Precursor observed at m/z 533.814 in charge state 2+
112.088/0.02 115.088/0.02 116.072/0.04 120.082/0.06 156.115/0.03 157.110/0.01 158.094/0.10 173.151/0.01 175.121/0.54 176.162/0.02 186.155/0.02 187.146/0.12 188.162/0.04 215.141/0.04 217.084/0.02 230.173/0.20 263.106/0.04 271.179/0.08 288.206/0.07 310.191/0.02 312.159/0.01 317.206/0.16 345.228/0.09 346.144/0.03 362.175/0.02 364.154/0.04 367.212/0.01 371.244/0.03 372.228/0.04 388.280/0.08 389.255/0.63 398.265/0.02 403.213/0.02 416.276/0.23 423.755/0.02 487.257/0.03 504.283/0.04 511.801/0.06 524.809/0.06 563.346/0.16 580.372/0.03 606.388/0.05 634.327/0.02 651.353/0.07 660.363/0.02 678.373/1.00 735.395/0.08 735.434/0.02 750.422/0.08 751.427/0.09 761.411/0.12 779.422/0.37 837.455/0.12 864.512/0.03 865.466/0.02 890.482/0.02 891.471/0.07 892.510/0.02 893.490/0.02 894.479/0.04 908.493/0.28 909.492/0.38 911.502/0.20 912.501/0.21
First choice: [TMT6plex]-SVFDTIR (prob. 0.99)
Chemical formula: C45[13C]4H80N11[15N]O14
Theoretical neutral mass: 1065.6021 Da
Intensity explained: 71%
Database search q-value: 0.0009
Organism: Desulfitobacterium hafniense
Order not shown by the fragments: none
Ions assigned: imm. R-NH3 112.088, imm. F 120.082, y(1)-H2O 157.110, y(1)-NH3 158.094, y(1) 175.121, int TI-CO 187.146, int TI 215.141, int DT 217.084, tag ion 230.173, int FD 263.106, y(2)-NH3 271.179, y(2) 288.206, b(1) 317.206, int FDT-H2O 346.144, int VFD 362.175, int FDT 364.154, y(3)-H2O 371.244, y(3)-NH3 372.228, a(2) 388.280, y(3) 389.255, b(2)-H2O 398.265, b(2) 416.276, y(4)-NH3 487.257, y(4) 504.283, precursor-H2O++ 524.809, b(3) 563.346, y(5)-NH3 634.327, y(5) 651.353, b(4)-H2O 660.363, b(4) 678.373, y(6) 750.422, a(5) 751.427, b(5)-H2O 761.411, b(5) 779.422, a(6) 864.512, b(6) 892.510

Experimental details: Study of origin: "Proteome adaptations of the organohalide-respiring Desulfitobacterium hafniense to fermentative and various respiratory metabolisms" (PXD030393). The sample was taken from Desulfitobacterium hafniense DCB-2. Proteolysis was carried out with trypsin. MS instrument: Orbitrap Fusion Lumos | fragmentation: HCD.